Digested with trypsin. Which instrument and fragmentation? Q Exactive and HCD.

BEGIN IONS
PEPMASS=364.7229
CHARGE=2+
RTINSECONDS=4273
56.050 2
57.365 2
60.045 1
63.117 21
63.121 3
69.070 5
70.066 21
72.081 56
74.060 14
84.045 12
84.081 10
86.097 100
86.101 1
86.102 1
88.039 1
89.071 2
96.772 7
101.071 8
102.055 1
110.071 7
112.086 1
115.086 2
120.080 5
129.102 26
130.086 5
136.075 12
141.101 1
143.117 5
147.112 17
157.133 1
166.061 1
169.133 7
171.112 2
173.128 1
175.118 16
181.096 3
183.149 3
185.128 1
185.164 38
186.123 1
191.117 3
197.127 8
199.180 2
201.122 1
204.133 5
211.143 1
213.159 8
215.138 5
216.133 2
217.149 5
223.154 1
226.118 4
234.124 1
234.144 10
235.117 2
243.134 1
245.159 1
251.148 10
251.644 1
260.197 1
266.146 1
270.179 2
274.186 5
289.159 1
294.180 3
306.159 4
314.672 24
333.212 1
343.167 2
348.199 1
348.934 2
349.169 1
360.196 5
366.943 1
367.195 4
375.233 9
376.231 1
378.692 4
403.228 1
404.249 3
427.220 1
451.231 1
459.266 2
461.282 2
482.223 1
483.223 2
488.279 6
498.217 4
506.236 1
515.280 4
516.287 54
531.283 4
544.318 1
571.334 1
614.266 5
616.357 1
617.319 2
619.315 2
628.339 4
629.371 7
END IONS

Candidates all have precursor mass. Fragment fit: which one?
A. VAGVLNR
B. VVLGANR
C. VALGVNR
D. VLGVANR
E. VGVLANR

D fits best. Counting the matched b and y ions gives 4 for A, 4 for B, 4 for C, 8 for D and 4 for E.

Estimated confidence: confident, 99%
Annotated peaks: {"y1": 175.118, "y2": 289.159, "y3": 360.196, "y4": 459.266, "y5": 516.287, "y6": 629.371, "b2": 213.159, "b3": 270.179, "y3-NH3": 343.167, "a2": 185.164, "internal-LG-CO": 143.117, "internal-LG": 171.112, "immonium V": 72.081, "immonium L/I": 86.097, "immonium R-NH3": 112.086}